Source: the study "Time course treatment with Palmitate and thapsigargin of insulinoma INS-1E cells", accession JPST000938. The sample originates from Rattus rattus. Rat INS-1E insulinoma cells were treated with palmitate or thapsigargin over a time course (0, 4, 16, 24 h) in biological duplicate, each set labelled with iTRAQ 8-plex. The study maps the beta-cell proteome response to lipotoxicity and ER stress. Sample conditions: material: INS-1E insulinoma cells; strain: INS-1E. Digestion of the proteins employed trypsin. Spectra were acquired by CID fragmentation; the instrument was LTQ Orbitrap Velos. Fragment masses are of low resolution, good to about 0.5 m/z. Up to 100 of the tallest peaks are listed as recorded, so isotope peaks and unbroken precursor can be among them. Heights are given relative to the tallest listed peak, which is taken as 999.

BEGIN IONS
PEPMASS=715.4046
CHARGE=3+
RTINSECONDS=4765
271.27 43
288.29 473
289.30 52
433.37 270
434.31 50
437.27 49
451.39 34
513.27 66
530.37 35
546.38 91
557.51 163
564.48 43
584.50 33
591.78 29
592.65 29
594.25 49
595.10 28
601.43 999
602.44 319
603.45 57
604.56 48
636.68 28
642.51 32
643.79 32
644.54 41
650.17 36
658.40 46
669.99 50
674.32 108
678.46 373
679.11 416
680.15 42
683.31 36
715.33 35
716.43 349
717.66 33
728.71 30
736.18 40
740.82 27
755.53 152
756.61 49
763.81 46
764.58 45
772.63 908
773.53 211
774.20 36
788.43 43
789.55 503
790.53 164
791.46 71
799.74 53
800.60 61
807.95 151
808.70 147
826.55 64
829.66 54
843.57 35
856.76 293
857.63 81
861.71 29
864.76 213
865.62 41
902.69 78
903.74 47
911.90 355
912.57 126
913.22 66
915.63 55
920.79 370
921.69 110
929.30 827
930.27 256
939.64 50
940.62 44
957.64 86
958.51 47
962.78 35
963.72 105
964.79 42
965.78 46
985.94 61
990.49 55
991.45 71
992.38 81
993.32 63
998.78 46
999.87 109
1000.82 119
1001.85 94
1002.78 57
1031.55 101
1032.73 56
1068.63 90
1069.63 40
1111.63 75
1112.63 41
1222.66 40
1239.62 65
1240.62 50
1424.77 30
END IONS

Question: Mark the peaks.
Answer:
y2	288.29
y4	530.37
y5	601.43
y7	829.66
y8	957.64
y9^2	557.51
y11^2	678.46
y14^2	856.76
b1	433.37
b2	546.38
b4	789.55
b5	902.69
b6	1031.55
b8^2	658.40
b10^2	772.63
b11^2	807.95
b12^2	864.76
b13^2	929.30
y2-17	271.27
y8-18	939.64
b1 iso1	434.31
y5 iso1	602.44
b4 iso1	790.53
b5 iso1	903.74
y8 iso1	958.51
b6 iso1	1032.73

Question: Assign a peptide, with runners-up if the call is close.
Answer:
#1 (+304.21)-QLQDIERQLDALELR: 0.99

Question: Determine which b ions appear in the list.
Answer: b1, b2, b4, b5, b6, b8, b10, b11, b12 and b13.

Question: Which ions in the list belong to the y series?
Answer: y2, y4, y5, y7, y8, y9, y11 and y14.

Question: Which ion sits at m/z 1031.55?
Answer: The identity of the m/z 1031.55 peak is b6: the first 6 residues (QLQDIE), charge 1+.

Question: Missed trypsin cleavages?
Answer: 1: after R7.